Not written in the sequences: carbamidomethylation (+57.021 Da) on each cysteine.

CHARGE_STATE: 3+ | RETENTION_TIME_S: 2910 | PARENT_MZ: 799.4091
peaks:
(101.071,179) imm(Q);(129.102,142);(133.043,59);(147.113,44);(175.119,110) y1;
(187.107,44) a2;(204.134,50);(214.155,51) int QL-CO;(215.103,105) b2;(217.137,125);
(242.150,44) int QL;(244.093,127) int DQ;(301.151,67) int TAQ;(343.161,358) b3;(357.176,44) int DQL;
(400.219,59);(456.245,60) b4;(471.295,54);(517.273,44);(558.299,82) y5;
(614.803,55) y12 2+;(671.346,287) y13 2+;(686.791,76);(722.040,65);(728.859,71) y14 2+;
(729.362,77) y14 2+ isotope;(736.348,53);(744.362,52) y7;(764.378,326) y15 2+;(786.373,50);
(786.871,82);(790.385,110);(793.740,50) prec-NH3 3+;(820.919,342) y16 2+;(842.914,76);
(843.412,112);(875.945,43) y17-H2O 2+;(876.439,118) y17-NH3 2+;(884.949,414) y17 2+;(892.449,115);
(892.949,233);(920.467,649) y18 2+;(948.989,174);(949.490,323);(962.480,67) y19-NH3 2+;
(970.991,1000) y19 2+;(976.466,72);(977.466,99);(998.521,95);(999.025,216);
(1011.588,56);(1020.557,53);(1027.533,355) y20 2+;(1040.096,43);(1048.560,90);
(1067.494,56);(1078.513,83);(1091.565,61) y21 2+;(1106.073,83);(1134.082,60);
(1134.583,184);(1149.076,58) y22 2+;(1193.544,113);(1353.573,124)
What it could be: {"VDQLTAQLADLAARGEGESPQAR": "99%"}
Intensity explained: 60%; Cleavages seen: 14 of 22; Order not fixed by the main ion series: A12-E16, G17-E18, S19-A22

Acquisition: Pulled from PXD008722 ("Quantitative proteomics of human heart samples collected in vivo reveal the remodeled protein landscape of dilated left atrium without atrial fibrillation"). Species: Homo sapiens. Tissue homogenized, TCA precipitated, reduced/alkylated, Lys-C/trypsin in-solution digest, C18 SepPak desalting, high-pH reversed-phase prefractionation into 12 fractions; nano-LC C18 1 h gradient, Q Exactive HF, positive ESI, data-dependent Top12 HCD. Sample details: material: right atrium biopsy; clinical group: mitral valve regurgitation; fraction: 6. The protein sample was treated with trypsin for digestion. Fragmentation | HCD.